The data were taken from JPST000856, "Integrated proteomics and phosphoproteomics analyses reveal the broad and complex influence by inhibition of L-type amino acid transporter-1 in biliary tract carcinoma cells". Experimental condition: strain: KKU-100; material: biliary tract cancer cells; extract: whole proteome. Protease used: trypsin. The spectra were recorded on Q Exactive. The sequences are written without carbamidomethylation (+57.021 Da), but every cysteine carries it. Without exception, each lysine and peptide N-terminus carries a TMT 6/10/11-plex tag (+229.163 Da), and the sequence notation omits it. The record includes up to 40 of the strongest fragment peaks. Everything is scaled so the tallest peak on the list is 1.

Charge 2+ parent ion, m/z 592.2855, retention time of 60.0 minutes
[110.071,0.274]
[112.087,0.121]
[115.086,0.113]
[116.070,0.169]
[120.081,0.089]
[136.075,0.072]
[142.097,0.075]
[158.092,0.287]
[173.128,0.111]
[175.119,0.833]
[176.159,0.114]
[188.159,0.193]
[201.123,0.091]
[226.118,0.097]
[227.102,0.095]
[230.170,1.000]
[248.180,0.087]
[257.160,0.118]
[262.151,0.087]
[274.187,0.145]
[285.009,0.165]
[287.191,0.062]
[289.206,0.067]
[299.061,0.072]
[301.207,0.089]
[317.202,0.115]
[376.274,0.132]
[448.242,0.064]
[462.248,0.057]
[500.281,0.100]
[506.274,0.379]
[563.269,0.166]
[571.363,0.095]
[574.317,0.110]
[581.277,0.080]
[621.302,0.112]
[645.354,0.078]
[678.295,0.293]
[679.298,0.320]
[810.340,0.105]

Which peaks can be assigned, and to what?
175.119 y1, 274.187 y2, 506.274 y4, 621.302 y5, 317.202 b1, 448.242 b2, 563.269 b3, 678.295 b4, 158.092 y1-NH3, 257.160 y2-NH3, 289.206 a1, 112.087 imm R-NH3, 230.170 whole tag

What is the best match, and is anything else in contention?
1) SMDN[Deamidated]MTVR	99%

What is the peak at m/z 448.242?
m/z 448.242: b2, the first 2 residues (SM), charge 1+.